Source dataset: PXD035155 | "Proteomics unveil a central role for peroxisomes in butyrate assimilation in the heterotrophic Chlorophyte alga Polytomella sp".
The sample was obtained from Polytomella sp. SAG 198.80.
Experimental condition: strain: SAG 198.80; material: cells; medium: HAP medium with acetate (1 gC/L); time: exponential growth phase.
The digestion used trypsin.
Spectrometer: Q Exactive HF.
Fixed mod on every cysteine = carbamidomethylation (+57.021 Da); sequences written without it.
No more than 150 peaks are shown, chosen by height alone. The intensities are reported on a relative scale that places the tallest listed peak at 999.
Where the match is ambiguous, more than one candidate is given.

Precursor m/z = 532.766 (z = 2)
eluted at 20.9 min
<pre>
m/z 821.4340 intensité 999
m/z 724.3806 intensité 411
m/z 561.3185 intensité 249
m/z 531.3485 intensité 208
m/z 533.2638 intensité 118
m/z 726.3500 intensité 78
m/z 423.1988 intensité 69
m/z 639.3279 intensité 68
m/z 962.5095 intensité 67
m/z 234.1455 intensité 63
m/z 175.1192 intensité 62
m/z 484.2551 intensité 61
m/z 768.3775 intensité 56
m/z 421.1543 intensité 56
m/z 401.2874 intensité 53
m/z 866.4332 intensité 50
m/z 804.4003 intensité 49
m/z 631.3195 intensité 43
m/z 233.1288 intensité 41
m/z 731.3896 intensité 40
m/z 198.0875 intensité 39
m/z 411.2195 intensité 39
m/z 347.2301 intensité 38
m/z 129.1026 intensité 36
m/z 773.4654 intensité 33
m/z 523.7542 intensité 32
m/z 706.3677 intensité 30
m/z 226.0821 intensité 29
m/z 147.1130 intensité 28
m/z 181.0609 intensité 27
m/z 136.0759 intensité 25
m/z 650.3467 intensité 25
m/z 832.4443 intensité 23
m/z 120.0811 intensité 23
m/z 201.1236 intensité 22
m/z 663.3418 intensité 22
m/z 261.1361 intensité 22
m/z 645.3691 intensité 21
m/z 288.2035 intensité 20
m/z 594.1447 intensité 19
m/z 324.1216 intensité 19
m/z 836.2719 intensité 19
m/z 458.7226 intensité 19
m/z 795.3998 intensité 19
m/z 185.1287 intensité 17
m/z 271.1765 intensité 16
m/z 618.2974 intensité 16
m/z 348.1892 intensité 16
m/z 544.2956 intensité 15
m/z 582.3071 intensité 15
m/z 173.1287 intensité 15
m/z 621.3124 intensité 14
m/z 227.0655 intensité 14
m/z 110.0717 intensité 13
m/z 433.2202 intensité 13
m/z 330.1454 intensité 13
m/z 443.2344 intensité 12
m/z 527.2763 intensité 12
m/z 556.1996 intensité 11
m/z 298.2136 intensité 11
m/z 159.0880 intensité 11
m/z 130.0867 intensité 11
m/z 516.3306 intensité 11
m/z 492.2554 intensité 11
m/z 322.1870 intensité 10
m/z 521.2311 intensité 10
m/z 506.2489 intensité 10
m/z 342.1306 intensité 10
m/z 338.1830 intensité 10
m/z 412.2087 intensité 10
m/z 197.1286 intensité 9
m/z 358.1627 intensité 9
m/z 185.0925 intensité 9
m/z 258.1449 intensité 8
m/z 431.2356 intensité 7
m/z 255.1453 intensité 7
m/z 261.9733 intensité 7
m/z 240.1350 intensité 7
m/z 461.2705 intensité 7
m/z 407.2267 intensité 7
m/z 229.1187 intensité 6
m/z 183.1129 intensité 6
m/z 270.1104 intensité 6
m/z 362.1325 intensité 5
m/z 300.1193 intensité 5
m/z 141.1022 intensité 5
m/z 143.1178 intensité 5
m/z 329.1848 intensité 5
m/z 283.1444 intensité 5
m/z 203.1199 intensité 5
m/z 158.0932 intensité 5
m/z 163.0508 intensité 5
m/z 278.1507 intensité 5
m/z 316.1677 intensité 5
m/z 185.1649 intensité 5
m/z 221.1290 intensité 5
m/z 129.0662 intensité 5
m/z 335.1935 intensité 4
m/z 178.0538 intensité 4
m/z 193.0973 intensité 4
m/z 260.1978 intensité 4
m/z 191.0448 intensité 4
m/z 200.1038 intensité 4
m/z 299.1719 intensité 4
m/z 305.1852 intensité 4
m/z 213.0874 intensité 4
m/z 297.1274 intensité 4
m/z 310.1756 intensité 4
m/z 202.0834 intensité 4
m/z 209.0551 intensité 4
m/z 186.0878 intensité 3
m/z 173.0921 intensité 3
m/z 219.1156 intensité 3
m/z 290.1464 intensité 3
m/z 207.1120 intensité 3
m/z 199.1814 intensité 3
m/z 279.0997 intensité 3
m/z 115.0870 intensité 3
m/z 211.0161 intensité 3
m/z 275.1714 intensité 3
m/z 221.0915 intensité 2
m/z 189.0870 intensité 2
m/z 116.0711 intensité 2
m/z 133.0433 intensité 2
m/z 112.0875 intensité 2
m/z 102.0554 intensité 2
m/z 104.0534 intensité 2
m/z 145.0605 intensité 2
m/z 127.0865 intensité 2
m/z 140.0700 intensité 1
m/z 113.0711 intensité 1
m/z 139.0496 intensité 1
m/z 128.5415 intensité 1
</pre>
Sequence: QDPYCIIR
Match confidence: very high
Explained intensity: 52% | Cleavages seen: 6 of 7 | Protein match: C2 domain-containing protein (PPAR00522_LOCUS21322, A0A7S0VN91)
Interpreted peaks: [(175.1192, "y1"), (288.2035, "y2"), (401.2874, "y3"), (561.3185, "y4"), (724.3806, "y5"), (821.4340, "y6"), (411.2195, "y6^2"), (158.0932, "y1-NH3"), (271.1765, "y2-NH3"), (544.2956, "y4-NH3"), (804.4003, "y6-NH3"), (226.0821, "b2-H2O"), (227.0655, "b2-NH3"), (324.1216, "b3-NH3"), (523.7542, "precursor-H2O^2"), (185.0925, "int. DP-CO"), (213.0874, "int. DP"), (421.1543, "int. PYC"), (112.0875, "R-NH3 immonium"), (133.0433, "C(cam) immonium"), (136.0759, "Y immonium")]